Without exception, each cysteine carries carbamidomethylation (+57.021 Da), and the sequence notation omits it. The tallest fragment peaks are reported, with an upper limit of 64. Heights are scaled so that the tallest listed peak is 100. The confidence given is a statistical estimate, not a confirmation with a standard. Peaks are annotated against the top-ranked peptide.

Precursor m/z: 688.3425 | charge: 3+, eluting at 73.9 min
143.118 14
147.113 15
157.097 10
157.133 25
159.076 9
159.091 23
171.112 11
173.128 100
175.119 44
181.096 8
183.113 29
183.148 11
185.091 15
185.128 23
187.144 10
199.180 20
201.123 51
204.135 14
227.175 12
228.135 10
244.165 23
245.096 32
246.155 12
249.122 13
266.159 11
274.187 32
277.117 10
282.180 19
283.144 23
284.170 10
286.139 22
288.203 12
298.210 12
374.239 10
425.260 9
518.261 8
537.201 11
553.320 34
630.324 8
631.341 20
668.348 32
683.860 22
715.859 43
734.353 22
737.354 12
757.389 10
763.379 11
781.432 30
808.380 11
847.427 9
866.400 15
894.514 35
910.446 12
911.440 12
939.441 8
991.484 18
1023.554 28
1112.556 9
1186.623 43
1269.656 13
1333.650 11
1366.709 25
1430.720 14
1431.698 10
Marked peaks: 175.119 -> y1, 288.203 -> y2, 425.260 -> y3, 553.320 -> y4, 668.348 -> y5, 781.432 -> y6, 894.514 -> y7, 1023.554 -> y8, 1186.623 -> y9, 1333.650 -> y10, 1430.720 -> y11, 715.859 -> y11++, 201.123 -> b2, 1269.656 -> y10-CH4SO, 1366.709 -> y11-CH4SO, 683.860 -> y11-CH4SO++, 183.113 -> b2-H2O, 282.180 -> b3-H2O, 173.128 -> a2, 143.118 -> internal VA-CO, 171.112 -> internal VA, 199.180 -> internal LL-CO, 227.175 -> internal LL, 245.096 -> internal PM[Oxidation], 286.139 -> internal VAD, 537.201 -> internal PM[Oxidation]YE
Shortlist: {"VTVADFPM[Oxidation]YELLDQHIR": 0.90}
Calculated monoisotopic mass: 2062.0194 Da; Error: -6.6 ppm; Share of listed intensity explained: 58%; Cleavages seen: 12 of 16; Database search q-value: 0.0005

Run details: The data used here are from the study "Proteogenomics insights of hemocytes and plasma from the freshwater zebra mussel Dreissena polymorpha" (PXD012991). This sample is of Dreissena polymorpha origin. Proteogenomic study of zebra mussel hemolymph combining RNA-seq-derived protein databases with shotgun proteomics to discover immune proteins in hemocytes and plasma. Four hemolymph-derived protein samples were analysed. Proteins were proteolysed with trypsin. The mass spectrometer used for acquisition was Q Exactive.